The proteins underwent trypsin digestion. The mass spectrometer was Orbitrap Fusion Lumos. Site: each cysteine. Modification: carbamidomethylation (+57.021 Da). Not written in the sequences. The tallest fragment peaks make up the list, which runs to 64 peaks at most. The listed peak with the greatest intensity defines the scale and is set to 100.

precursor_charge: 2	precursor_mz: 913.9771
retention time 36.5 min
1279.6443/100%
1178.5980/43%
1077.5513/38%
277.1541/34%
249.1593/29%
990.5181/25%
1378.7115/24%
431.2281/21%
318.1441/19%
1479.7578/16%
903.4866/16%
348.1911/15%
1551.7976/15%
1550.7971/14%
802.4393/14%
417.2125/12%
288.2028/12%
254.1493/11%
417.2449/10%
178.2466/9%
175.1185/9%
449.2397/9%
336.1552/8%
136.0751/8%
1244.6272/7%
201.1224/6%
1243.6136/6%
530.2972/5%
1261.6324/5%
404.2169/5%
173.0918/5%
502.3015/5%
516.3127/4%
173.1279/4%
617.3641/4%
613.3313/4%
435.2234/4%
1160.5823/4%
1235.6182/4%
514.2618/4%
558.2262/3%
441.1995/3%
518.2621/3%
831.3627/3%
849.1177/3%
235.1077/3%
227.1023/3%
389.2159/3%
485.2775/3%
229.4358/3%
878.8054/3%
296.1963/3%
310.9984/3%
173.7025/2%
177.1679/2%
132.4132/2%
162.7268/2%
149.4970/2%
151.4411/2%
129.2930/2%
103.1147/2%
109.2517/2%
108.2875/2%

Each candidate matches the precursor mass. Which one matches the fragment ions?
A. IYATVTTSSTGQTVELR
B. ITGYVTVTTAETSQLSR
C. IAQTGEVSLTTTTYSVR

Select A (IYATVTTSSTGQTVELR). b and y ions matched to peaks: 17 for A, 2 for B and 1 for C.

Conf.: almost certain, 99%
Annotated peaks: 175.12 [y1 +R], 288.20 [y2 +L], 417.24 [y3 +E], 516.31 [y4 +V], 617.36 [y5 +T], 802.44 [y7 +GQ], 903.49 [y8 +T], 990.52 [y9 +S], 1077.55 [y10 +S], 1178.60 [y11 +T], 1279.64 [y12 +T], 1378.71 [y13 +V], 1479.76 [y14 +T], 1550.80 [y15 +A], 277.15 [b2 +IY], 348.19 [b3 +A], 449.24 [b4 +T], 1160.58 [y11-H2O], 1261.63 [y12-H2O], 431.23 [b4-H2O], 530.30 [b5-H2O], 249.16 [a2], 173.09 [internal AT], 173.13 [internal TV-CO], 201.12 [internal TV], 235.11 [internal YA], 318.14 [internal YAT-H2O], 336.16 [internal YAT], 435.22 [internal YATV], 136.08 [immonium Y], 1551.80 [y15 M+1]